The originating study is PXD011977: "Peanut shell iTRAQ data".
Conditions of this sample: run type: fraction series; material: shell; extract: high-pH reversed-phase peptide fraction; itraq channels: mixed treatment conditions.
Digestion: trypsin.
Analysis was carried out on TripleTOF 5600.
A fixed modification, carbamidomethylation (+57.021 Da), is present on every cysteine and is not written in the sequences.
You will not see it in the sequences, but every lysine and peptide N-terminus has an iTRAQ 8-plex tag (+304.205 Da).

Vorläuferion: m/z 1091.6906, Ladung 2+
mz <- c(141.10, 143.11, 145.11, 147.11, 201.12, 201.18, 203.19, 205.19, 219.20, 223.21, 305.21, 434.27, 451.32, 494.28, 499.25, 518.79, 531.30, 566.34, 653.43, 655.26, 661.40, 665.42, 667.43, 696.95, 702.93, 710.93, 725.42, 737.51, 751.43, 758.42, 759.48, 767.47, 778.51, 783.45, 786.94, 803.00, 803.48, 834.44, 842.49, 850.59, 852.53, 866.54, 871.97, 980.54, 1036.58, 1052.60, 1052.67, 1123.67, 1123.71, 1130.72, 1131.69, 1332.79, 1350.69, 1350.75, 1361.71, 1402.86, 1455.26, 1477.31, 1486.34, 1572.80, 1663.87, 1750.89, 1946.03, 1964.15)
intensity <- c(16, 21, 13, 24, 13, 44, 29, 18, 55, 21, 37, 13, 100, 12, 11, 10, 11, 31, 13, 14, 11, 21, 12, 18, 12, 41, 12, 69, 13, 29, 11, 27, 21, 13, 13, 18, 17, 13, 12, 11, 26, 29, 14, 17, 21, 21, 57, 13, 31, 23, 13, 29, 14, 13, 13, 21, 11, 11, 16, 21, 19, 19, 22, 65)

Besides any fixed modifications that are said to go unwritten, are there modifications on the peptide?
No reportable modification.

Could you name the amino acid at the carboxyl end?
K, that is, lysine.

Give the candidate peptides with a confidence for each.
KLSDAPLAIVDK, probability 0.99

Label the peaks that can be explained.
305.21 [whole tag], 451.32 [y1], 566.34 [y2], 665.42 [y3], 667.43 [b7^2], 702.93 [b8^2], 737.51 [b1], 759.48 [b9^2], 778.51 [y4], 850.59 [b2], 866.54 [b11^2], 1052.67 [b4], 1123.71 [b5], 1130.72 [y8], 1332.79 [y10]

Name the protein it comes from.
ribose-phosphate diphosphokinase (Ahy_A02g009996, A0A445EIR7), residues 271 to 282; the same sequence is also encoded elsewhere (other genes: 2).